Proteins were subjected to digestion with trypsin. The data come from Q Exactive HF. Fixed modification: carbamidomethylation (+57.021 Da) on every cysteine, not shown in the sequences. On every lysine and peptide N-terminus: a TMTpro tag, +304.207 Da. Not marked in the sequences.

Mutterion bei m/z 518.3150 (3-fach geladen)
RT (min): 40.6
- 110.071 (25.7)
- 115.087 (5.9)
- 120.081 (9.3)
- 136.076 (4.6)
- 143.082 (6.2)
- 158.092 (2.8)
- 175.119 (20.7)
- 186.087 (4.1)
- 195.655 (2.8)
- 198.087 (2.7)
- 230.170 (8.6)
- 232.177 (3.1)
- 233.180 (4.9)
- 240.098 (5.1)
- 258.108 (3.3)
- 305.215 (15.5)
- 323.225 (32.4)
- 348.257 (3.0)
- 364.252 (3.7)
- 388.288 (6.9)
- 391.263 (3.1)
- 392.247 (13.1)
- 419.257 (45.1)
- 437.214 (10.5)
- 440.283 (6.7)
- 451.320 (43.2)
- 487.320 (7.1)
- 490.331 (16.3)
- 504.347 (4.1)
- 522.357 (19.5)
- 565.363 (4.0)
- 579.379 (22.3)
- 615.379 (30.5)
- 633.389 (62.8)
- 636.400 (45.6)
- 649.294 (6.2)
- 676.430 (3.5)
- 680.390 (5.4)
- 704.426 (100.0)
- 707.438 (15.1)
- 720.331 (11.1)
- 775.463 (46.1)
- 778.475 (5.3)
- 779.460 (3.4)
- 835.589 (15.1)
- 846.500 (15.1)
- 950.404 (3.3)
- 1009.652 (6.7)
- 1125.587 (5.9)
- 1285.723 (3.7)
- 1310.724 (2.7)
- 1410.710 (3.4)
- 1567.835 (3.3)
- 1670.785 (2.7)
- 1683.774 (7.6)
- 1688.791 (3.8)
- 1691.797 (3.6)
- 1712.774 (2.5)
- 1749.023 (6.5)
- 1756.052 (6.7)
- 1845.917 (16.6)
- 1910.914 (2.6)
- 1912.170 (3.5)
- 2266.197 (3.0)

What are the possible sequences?
ISQAAAAGGAK
ID confidence: 0.99

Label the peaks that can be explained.
- b4, 704.426
- b3, 633.389
- b5, 775.463
- y4, 636.400
- y1, 451.320
- b3-H2O, 615.379
- y3, 579.379
- y2, 522.357
- whole tag, 305.215
- b6, 846.500
- y5, 707.438
- b2-H2O, 487.320
- internal-AA, 143.082
- internal-AA-CO, 115.087
- y6, 778.475
- internal-AGG, 186.087
- y2-H2O, 504.347
- a4, 676.430